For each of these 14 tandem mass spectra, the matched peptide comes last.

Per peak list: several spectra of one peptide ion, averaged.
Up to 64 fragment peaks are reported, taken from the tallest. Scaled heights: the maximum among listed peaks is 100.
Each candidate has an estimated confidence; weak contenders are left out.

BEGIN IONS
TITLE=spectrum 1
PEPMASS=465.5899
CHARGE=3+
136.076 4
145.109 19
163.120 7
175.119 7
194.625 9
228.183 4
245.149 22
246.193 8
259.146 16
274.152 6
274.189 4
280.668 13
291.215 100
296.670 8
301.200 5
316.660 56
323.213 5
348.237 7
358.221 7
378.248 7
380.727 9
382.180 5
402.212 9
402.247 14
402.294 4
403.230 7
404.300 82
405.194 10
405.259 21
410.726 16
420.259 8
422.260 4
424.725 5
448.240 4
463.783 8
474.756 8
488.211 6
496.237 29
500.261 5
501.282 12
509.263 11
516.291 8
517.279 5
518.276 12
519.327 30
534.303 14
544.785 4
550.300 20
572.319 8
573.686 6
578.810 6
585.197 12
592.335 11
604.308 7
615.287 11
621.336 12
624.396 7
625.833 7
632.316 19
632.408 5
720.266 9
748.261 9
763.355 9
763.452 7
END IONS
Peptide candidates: {"(+144.10)-SREDMIDIK(+144.10)": "99%"}
Explained intensity: 49%; Backbone bonds with an ion: 7 of 8
Annotation: 145.109 (cleaved tag), 194.625 (b2++), 259.146 (b3++), 274.189 (y1-NH3), 291.215 (y1), 316.660 (b4++), 382.180 (b5++), 404.300 (y2), 496.237 (b7++), 500.261 (b3-NH3), 519.327 (y3), 615.287 (b4-NH3), 632.316 (b4), 632.408 (y4), 763.355 (b5), 763.452 (y5)

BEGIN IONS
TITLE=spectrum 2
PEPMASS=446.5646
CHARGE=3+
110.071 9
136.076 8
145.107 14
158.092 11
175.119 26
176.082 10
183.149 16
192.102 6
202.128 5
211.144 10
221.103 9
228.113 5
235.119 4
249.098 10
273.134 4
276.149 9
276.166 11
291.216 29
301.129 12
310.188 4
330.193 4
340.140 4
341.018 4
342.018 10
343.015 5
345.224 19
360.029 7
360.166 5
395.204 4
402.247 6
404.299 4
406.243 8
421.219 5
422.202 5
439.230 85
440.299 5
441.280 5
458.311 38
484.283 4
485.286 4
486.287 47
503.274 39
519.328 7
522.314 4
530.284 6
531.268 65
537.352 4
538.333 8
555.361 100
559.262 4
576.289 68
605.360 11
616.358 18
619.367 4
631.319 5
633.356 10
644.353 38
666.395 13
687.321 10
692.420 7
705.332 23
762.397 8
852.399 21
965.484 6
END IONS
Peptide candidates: {"(+144.10)-MPLFEHYTR": "99%"}
Explained intensity: 40%; Backbone bonds with an ion: 8 of 8
Annotation: 110.071 (immonium H), 136.076 (immonium Y), 145.107 (cleaved tag), 158.092 (y1-NH3), 175.119 (y1), 276.149 (b1), 276.166 (y2), 421.219 (y3-H2O), 422.202 (y3-NH3), 439.230 (y3), 486.287 (b3), 559.262 (y4-NH3), 576.289 (y4), 605.360 (a4), 633.356 (b4), 687.321 (y5-H2O), 705.332 (y5), 762.397 (b5), 852.399 (y6), 965.484 (y7)

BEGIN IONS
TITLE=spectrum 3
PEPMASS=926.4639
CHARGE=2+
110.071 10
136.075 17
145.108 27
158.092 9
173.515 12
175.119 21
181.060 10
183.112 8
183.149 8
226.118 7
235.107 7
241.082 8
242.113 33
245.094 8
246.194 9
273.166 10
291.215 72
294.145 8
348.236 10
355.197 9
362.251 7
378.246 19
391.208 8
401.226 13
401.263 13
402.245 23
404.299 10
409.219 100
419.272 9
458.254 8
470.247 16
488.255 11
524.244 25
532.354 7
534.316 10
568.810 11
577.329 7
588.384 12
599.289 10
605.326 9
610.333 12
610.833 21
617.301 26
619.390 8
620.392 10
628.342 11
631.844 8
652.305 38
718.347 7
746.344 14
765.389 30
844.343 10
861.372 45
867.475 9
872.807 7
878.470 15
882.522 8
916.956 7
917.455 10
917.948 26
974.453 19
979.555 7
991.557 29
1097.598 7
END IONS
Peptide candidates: {"(+144.10)-QQSEEDLLLQDFSR": "99%"}
Explained intensity: 52%; Backbone bonds with an ion: 12 of 13
Annotation: 145.108 (cleaved tag), 158.092 (y1-NH3), 175.119 (y1), 235.107 (internal FS), 273.166 (b1), 391.208 (y3-H2O), 401.226 (b2), 409.219 (y3), 470.247 (b3-H2O), 488.255 (b3), 524.244 (y4), 599.289 (b4-H2O), 617.301 (b4), 652.305 (y5), 718.347 (a5), 746.344 (b5), 765.389 (y6), 844.343 (b6-NH3), 861.372 (b6), 878.470 (y7), 917.455 (parent-H2O++), 917.948 (parent-NH3++), 974.453 (b7), 991.557 (y8)

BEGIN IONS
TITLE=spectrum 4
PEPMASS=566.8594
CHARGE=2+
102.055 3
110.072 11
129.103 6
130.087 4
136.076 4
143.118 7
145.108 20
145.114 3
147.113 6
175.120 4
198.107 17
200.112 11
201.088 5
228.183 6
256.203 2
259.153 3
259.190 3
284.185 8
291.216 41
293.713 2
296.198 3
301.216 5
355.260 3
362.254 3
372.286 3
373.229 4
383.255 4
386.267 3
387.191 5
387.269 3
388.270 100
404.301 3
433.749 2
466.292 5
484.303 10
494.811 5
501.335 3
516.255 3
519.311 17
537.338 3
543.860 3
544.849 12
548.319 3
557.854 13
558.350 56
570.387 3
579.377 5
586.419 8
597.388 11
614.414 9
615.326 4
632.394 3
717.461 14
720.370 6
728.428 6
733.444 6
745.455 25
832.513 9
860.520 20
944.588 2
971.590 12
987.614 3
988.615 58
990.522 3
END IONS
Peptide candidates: {"(+144.10)-RVTIMPK(+144.10)": "99%"}
Explained intensity: 56%; Backbone bonds with an ion: 6 of 6
Annotation: 145.108 (cleaved tag), 291.216 (y1), 301.216 (b1), 372.286 (a2), 373.229 (b5++), 383.255 (b2-NH3), 388.270 (y2), 484.303 (b3-NH3), 519.311 (y3), 557.854 (parent-H2O++), 558.350 (parent-NH3++), 586.419 (a4), 597.388 (b4-NH3), 614.414 (b4), 632.394 (y4), 717.461 (a5), 728.428 (b5-NH3), 733.444 (y5), 745.455 (b5), 832.513 (y6)

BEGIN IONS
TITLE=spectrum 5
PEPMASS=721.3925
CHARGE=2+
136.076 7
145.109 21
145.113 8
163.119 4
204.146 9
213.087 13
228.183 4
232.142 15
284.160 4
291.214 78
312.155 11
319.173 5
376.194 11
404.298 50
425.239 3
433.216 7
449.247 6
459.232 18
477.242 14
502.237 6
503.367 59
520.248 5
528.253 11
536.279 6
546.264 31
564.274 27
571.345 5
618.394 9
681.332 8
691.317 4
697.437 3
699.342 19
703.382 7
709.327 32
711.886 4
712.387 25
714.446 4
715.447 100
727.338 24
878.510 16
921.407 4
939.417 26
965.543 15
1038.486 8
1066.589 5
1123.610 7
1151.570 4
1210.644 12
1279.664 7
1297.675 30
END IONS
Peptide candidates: {"(+144.10)-SSGTSYPDVLK(+144.10)": "99%"}
Explained intensity: 85%; Backbone bonds with an ion: 10 of 10
Annotation: 136.076 (immonium Y), 145.109 (cleaved tag), 204.146 (a1), 213.087 (internal PD), 232.142 (b1), 291.214 (y1), 312.155 (internal PDV), 319.173 (b2), 376.194 (b3), 404.298 (y2), 425.239 (internal PDVL), 449.247 (a4), 459.232 (b4-H2O), 477.242 (b4), 503.367 (y3), 536.279 (a5), 546.264 (b5-H2O), 564.274 (b5), 618.394 (y4), 697.437 (y5-H2O), 699.342 (a6), 709.327 (b6-H2O), 712.387 (parent-H2O++), 715.447 (y5), 727.338 (b6), 878.510 (y6), 921.407 (b8-H2O), 939.417 (b8), 965.543 (y7), 1038.486 (b9), 1066.589 (y8), 1123.610 (y9), 1151.570 (b10), 1210.644 (y10)

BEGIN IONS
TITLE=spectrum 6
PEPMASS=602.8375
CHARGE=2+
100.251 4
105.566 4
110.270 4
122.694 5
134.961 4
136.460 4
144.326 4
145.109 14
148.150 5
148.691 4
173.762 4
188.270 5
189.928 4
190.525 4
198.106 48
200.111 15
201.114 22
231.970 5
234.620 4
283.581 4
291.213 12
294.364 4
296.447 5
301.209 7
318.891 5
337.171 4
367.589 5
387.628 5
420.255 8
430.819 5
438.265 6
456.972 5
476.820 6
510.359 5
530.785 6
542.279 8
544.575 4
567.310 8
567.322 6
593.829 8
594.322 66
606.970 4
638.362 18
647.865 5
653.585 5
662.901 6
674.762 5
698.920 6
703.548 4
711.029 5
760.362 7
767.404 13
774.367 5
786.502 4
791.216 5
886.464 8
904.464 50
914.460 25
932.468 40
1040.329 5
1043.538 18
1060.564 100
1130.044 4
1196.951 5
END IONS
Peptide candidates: {"(+144.10)-RHEAFEK(+144.10)": "99%"}
Explained intensity: 33%; Backbone bonds with an ion: 6 of 6
Annotation: 145.109 (cleaved tag), 291.213 (y1), 301.209 (b1), 420.255 (y2), 438.265 (b2), 567.310 (b3), 567.322 (y3), 593.829 (parent-H2O++), 594.322 (parent-NH3++), 767.404 (y5), 886.464 (y6-H2O), 904.464 (y6), 914.460 (b6)

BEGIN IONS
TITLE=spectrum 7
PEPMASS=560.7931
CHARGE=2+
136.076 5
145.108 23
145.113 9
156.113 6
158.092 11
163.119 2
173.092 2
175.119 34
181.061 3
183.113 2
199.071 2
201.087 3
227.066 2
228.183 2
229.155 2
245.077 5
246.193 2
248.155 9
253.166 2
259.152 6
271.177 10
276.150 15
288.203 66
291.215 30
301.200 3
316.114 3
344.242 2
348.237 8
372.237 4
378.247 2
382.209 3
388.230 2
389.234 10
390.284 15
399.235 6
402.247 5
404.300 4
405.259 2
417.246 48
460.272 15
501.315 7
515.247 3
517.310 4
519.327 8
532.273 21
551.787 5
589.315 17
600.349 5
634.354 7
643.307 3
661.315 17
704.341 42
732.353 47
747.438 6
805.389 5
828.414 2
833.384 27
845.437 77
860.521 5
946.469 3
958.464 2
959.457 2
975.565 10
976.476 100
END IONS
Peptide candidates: {"(+144.10)-MLAEDELR": "99%"}
Explained intensity: 65%; Backbone bonds with an ion: 7 of 7
Annotation: 145.108 (cleaved tag), 158.092 (y1-NH3), 173.092 (internal AE-CO), 175.119 (y1), 201.087 (internal AE), 227.066 (internal ED-H2O), 245.077 (internal ED), 248.155 (a1), 271.177 (y2-NH3), 276.150 (b1), 288.203 (y2), 316.114 (internal AED), 389.234 (b2), 399.235 (y3-H2O), 417.246 (y3), 460.272 (b3), 515.247 (y4-NH3), 532.273 (y4), 551.787 (parent-H2O++), 589.315 (b4), 643.307 (y5-H2O), 661.315 (y5), 704.341 (b5), 732.353 (y6), 805.389 (a6), 828.414 (y7-NH3), 833.384 (b6), 845.437 (y7), 946.469 (b7)

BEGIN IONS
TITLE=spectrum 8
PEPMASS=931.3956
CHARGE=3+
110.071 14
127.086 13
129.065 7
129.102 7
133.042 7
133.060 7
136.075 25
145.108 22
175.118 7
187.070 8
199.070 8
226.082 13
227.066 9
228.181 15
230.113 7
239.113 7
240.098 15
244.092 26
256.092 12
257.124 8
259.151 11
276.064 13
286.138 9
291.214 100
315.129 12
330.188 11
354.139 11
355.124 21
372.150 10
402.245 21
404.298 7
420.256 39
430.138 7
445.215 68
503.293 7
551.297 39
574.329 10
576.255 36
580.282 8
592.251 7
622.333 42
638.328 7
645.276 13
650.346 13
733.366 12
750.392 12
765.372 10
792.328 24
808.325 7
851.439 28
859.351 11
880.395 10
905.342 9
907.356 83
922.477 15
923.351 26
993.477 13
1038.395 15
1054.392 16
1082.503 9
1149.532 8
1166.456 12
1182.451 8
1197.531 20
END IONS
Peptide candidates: {"(+144.10)-NADMSEDM(+15.99)QQDAVDC(+57.02)ATQAMEK(+144.10)": "95%"}
Explained intensity: 66%; Backbone bonds with an ion: 17 of 21
Annotation: 133.042 (immonium C(cam)), 145.108 (cleaved tag), 187.070 (internal AD), 230.113 (internal TQ), 244.092 (internal QD), 257.124 (internal QQ), 259.151 (b1), 276.064 (internal DC(+57.02)), 286.138 (internal DAV), 291.214 (y1), 315.129 (internal QDA), 330.188 (b2), 372.150 (internal QQD), 402.245 (y2-H2O), 420.256 (y2), 445.215 (b3), 551.297 (y3), 576.255 (b4), 622.333 (y4), 645.276 (b5-H2O), 733.366 (y5-NH3), 750.392 (y5), 792.328 (b6), 851.439 (y6), 907.356 (b7), 922.477 (y7), 1054.392 (b8), 1082.503 (y8), 1182.451 (b9), 1197.531 (y9)

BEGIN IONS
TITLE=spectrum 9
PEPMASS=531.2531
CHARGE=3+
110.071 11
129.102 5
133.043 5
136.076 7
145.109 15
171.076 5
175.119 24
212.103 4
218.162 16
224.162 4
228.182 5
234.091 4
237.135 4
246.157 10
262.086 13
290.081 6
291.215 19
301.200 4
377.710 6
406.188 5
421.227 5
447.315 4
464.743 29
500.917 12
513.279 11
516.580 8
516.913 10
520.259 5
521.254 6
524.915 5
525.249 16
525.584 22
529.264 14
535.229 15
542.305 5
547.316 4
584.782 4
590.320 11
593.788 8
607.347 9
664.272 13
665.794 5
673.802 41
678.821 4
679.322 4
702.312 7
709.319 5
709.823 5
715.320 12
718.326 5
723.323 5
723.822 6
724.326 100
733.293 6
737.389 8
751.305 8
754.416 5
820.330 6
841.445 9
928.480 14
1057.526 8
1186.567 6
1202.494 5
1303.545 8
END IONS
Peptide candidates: {"(+144.10)-TC(+57.02)EESSFC(+57.02)K(+144.10)R": "99%"}
Explained intensity: 56%; Backbone bonds with an ion: 9 of 9
Annotation: 133.043 (immonium C(cam)), 145.109 (cleaved tag), 175.119 (y1), 218.162 (a1), 224.162 (y2++), 246.157 (b1), 262.086 (internal C(+57.02)E-CO), 290.081 (internal C(+57.02)E), 377.710 (y4++), 406.188 (b2), 421.227 (y5++), 447.315 (y2), 464.743 (y6++), 520.259 (y7-H2O++), 525.249 (parent-H2O+++), 525.584 (parent-H2O+++ 13C), 529.264 (y7++), 535.229 (b3), 584.782 (y8-H2O++), 590.320 (y3-NH3), 593.788 (y8++), 607.347 (y3), 664.272 (b4), 673.802 (y9++), 709.319 (b9++), 709.823 (b9++ 13C), 733.293 (b5-H2O), 737.389 (y4-NH3), 751.305 (b5), 754.416 (y4), 820.330 (b6-H2O), 841.445 (y5), 928.480 (y6), 1057.526 (y7), 1186.567 (y8)

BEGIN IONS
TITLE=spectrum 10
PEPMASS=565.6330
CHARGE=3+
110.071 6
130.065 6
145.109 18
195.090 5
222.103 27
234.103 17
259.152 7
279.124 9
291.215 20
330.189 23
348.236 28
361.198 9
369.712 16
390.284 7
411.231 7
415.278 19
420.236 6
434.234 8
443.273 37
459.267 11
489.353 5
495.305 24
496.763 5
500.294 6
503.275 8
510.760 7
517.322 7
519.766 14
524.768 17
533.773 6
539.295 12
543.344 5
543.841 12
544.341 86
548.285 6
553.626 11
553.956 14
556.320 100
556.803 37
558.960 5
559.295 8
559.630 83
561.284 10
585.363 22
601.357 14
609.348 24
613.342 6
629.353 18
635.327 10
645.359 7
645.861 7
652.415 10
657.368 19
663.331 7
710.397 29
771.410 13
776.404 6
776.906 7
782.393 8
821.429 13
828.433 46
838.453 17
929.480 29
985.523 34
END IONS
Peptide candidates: {"(+144.10)-NALWHTGNTPGQVR": "99%"}
Explained intensity: 46%; Backbone bonds with an ion: 10 of 13
Annotation: 110.071 (immonium H), 145.109 (cleaved tag), 259.152 (b1), 330.189 (b2), 415.278 (a3), 434.234 (b6++), 443.273 (b3), 459.267 (y4), 510.760 (b8-H2O++), 519.766 (b8++), 524.768 (y10-H2O++), 533.773 (y10++), 539.295 (y5-NH3), 556.320 (y5), 559.630 (parent-H2O+++), 561.284 (b9-H2O++), 601.357 (a4), 629.353 (b4), 657.368 (y6), 771.410 (y7), 828.433 (y8), 929.480 (y9)

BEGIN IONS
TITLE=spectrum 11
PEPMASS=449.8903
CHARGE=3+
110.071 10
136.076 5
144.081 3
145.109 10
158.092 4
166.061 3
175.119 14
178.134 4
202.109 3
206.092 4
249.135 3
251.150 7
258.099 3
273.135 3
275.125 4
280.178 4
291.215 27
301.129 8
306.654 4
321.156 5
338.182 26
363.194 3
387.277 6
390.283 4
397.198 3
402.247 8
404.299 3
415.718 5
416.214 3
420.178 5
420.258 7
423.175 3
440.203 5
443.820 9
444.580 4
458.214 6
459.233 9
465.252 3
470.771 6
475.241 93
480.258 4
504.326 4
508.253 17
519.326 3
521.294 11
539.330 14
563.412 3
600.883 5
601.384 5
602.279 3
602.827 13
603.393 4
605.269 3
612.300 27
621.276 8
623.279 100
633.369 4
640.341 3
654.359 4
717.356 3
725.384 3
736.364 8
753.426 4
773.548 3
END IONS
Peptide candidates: {"(+144.10)-SFEDIHHYR": "99%"}
Explained intensity: 61%; Backbone bonds with an ion: 6 of 8
Annotation: 110.071 (immonium H), 136.076 (immonium Y), 145.109 (cleaved tag), 158.092 (y1-NH3), 175.119 (y1), 251.150 (internal IH), 273.135 (internal HY-CO), 275.125 (internal HH), 301.129 (internal HY), 306.654 (y4++), 321.156 (y2-NH3), 338.182 (y2), 363.194 (y5++), 458.214 (y3-NH3), 475.241 (y3), 480.258 (a3), 508.253 (b3), 605.269 (b4-H2O), 612.300 (y4), 623.279 (b4), 725.384 (y5), 736.364 (b5)

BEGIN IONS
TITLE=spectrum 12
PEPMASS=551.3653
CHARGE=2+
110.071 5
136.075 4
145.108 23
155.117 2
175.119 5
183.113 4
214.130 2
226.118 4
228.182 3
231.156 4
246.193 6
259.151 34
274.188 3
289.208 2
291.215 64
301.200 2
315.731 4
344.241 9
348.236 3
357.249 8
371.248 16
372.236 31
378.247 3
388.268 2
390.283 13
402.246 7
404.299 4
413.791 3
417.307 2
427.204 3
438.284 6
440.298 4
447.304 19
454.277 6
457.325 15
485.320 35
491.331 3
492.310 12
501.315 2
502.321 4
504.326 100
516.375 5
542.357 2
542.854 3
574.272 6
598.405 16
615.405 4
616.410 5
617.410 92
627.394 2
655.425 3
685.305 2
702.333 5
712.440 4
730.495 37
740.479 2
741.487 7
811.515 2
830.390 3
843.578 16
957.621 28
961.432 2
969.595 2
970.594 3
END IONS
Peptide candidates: {"(+144.10)-NIILGGVK(+144.10)": "99%"}
Explained intensity: 72%; Backbone bonds with an ion: 7 of 7
Annotation: 145.108 (cleaved tag), 231.156 (a1), 259.151 (b1), 274.188 (y1-NH3), 291.215 (y1), 344.241 (a2), 372.236 (b2), 390.283 (y2), 447.304 (y3), 457.325 (a3), 485.320 (b3), 504.326 (y4), 542.357 (parent-H2O++), 542.854 (parent-NH3++), 598.405 (b4), 617.410 (y5), 655.425 (b5), 712.440 (b6), 730.495 (y6), 811.515 (b7), 843.578 (y7)

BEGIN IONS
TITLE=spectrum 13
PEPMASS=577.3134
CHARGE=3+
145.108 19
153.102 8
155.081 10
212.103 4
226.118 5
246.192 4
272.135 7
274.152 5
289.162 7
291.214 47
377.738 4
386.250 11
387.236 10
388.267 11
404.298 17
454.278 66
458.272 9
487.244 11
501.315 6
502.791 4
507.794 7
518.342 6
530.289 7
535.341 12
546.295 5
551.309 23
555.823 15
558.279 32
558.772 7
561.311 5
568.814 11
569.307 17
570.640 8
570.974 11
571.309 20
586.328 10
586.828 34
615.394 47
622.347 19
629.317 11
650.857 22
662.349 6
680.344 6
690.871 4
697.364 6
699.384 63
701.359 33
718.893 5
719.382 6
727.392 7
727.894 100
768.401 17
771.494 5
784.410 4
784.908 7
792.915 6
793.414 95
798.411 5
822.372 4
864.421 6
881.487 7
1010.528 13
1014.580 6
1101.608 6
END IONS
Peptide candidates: {"(+144.10)-MGPGAASGGERPNLK(+144.10)": "99%"}
Explained intensity: 55%; Backbone bonds with an ion: 12 of 14
Annotation: 145.108 (cleaved tag), 155.081 (internal GP), 212.103 (internal PN), 226.118 (internal PGA), 291.214 (y1), 377.738 (y5-NH3++), 386.250 (y5++), 404.298 (y2), 487.244 (b4), 501.315 (y3-NH3), 507.794 (y8++), 518.342 (y3), 530.289 (a5), 551.309 (y9++), 558.279 (b5), 571.309 (parent-H2O+++), 586.828 (y10++), 615.394 (y4), 622.347 (y11++), 629.317 (b6), 650.857 (y12++), 690.871 (y13-NH3++), 699.384 (y13++), 718.893 (y14-H2O++), 719.382 (y14-NH3++), 727.894 (y14++), 771.494 (y5), 1014.580 (y8), 1101.608 (y9)

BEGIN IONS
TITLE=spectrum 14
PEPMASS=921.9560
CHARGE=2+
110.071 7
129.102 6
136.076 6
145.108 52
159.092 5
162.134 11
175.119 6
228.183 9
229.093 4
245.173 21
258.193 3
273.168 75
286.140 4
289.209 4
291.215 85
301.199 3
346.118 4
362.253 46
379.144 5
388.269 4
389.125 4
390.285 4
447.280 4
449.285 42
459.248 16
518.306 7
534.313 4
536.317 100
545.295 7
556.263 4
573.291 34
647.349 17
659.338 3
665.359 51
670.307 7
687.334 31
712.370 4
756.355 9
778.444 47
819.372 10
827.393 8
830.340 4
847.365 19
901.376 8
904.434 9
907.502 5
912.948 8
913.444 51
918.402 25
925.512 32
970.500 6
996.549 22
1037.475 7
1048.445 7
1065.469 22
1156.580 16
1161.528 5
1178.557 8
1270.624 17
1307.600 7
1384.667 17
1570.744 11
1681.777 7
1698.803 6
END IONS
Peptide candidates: {"(+144.10)-QWNNC(+57.02)AFLESSAK(+144.10)": "99%"}
Explained intensity: 89%; Backbone bonds with an ion: 12 of 12
Annotation: 145.108 (cleaved tag), 159.092 (immonium W), 229.093 (internal NN), 245.173 (a1), 273.168 (b1), 291.215 (y1), 346.118 (internal NC(+57.02)A), 362.253 (y2), 379.144 (internal C(+57.02)AF), 389.125 (internal NNC(+57.02)), 449.285 (y3), 459.248 (b2), 518.306 (y4-H2O), 536.317 (y4), 545.295 (a3), 556.263 (b3-NH3), 573.291 (b3), 647.349 (y5-H2O), 659.338 (a4), 665.359 (y5), 670.307 (b4-NH3), 687.334 (b4), 778.444 (y6), 819.372 (a5), 830.340 (b5-NH3), 847.365 (b5), 901.376 (b6-NH3), 907.502 (y7-H2O), 912.948 (parent-H2O++), 913.444 (parent-NH3++), 918.402 (b6), 925.512 (y7), 996.549 (y8), 1037.475 (a7), 1048.445 (b7-NH3), 1065.469 (b7), 1156.580 (y9), 1161.528 (b8-NH3), 1178.557 (b8), 1270.624 (y10), 1307.600 (b9), 1384.667 (y11), 1570.744 (y12)

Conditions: Source species: Plasmodium falciparum. MS/MS fragmentation: HCD.